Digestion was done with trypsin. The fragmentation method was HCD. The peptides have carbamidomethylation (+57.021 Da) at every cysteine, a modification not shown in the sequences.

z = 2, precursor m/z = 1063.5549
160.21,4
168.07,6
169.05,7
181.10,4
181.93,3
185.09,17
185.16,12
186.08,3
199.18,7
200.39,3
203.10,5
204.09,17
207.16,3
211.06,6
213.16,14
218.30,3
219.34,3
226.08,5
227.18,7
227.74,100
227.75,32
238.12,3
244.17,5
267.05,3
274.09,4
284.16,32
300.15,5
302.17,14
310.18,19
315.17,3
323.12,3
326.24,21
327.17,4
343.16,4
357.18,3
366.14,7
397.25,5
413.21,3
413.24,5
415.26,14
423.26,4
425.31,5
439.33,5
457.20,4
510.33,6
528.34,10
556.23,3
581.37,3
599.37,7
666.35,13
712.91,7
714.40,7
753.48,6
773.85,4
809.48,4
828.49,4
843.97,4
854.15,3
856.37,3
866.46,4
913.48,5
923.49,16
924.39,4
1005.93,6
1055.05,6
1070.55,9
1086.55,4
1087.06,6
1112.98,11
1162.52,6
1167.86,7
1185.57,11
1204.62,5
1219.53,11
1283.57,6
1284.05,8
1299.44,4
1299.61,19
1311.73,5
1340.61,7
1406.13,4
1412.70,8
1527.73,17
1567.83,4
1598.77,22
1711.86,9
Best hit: TTVLLADINDFGTVNEIYK - 99%
PTMs: none | Elemental formula: C96H152N22O32 | Calculated monoisotopic mass: 2125.0943 Da | Error: +0.4 ppm | Backbone bonds with an ion: 14 of 18 | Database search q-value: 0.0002 | Measured neutral mass: 2125.095 Da
Interpreted peaks: 310.18: y2, 423.26: y3, 666.35: y5, 866.46: y7, 923.49: y8, 1070.55: y9, 1185.57: y10, 1299.61: y11, 1412.70: y12, 1527.73: y13, 1598.77: y14, 1711.86: y15, 203.10: b2, 302.17: b3, 415.26: b4, 528.34: b5, 599.37: b6, 714.40: b7, 185.09: b2-H2O, 284.16: b3-H2O, 397.25: b4-H2O, 510.33: b5-H2O, 581.37: b6-H2O, 809.48: b8-H2O, 300.15: internal LAD, 326.24: internal VLL, 343.16: internal DIN, 357.18: internal NEI, 413.24: internal LLAD